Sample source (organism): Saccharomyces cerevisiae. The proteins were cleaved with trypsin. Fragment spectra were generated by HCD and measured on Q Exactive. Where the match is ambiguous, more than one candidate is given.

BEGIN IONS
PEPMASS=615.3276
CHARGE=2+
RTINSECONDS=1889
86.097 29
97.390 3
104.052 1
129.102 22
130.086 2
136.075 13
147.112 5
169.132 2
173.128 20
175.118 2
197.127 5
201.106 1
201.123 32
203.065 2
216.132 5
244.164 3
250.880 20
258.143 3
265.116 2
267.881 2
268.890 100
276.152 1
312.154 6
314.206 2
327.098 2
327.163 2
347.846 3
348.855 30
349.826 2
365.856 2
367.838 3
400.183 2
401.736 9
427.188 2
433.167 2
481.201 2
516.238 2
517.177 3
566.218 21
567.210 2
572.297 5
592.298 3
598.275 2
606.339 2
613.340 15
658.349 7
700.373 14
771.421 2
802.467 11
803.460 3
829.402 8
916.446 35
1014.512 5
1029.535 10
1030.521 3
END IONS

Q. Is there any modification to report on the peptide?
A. Nope.

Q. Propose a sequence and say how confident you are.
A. SLISESPQNVR, probability 99%

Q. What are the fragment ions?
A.
| m/z | ion |
|---|---|
| 916.446 | y8 |
| 201.123 | b2 |
| 86.097 | Imm-L/I |
| 173.128 | a2 |
| 613.340 | y5 |
| 700.373 | y6 |
| 1029.535 | y9 |
| 175.118 | y1 |
| 314.206 | b3 |

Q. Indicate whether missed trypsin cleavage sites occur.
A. Count: 0.

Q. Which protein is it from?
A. Inner kinetochore subunit AME1 (AME1, P38313), residues 96 to 106.

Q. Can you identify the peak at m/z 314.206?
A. The annotation at m/z 314.206 is b3, which stands for the first 3 residues (SLI), charge 1+.

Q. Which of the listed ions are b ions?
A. b2 and b3.